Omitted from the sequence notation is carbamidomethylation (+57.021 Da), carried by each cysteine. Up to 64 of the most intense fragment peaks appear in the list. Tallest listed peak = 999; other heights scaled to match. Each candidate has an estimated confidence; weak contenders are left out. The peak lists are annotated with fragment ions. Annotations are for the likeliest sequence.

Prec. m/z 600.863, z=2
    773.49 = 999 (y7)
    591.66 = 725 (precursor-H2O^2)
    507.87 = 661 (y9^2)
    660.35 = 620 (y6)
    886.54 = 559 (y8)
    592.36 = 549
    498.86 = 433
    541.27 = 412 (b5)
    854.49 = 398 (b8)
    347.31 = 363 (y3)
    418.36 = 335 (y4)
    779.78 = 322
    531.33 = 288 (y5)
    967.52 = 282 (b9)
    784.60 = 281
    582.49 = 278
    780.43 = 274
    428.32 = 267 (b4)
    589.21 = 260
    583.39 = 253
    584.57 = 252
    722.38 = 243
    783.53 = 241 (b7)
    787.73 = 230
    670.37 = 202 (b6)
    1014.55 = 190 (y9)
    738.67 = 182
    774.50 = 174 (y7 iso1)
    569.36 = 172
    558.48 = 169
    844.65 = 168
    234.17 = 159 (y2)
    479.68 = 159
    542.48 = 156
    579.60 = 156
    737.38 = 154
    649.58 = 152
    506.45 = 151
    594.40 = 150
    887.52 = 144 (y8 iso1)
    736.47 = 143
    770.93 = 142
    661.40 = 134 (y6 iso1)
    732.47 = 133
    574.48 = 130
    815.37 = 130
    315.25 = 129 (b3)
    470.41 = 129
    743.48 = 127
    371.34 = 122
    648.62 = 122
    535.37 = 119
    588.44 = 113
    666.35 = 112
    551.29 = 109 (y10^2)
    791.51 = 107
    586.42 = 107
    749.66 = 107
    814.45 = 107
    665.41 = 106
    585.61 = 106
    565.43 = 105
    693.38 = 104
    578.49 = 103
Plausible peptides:
  VSQILEIAISK (prob. 99%)
PTMs: none
Molecular formula: C54H97N13O17
Monoisotopic mass: 1199.7125 Da
Matched intensity: 49%
Cleavages seen: 9 of 10
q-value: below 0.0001
Neutral mass: 1199.711 Da
Order not shown by the fragments: S10-K11

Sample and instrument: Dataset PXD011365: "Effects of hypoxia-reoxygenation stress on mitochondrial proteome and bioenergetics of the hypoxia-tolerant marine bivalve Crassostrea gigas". The analysed material came from Magallana gigas. Experimental condition: material: gill mitochondria; extract: phosphoprotein-enriched mitochondrial proteins. Enzymatic digestion was performed using trypsin. Expect fragment mass errors of up to 0.5 m/z.